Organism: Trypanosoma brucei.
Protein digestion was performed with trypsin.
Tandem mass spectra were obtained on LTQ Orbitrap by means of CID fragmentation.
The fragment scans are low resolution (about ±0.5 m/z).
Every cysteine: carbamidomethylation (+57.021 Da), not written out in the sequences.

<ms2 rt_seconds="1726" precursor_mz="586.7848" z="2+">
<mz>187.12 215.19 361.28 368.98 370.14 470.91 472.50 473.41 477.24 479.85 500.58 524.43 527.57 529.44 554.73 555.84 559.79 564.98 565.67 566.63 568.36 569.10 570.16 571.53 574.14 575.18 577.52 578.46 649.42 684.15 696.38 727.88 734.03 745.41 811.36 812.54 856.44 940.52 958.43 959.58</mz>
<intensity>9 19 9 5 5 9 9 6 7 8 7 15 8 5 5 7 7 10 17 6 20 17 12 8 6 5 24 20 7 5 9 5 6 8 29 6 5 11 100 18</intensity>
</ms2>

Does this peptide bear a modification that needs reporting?
No, none to report.

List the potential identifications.
TLFDTAYADR
Confidence: firm

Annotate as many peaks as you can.
y3+ = 361.28, y4+ = 524.43, y6+ = 696.38, y7+ = 811.36, y8+ = 958.43, y8++ = 479.85, b2+ = 215.19, b4+ = 477.24, b6+ = 649.42, y8-H2O+ = 940.52, y8-H2O++ = 470.91, a2+ = 187.12, y8+ isotope = 959.58

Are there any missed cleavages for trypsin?
No site was missed.

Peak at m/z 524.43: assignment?
mz=524.43; ion=y4+; description=the last 4 residues (YADR), charge 1+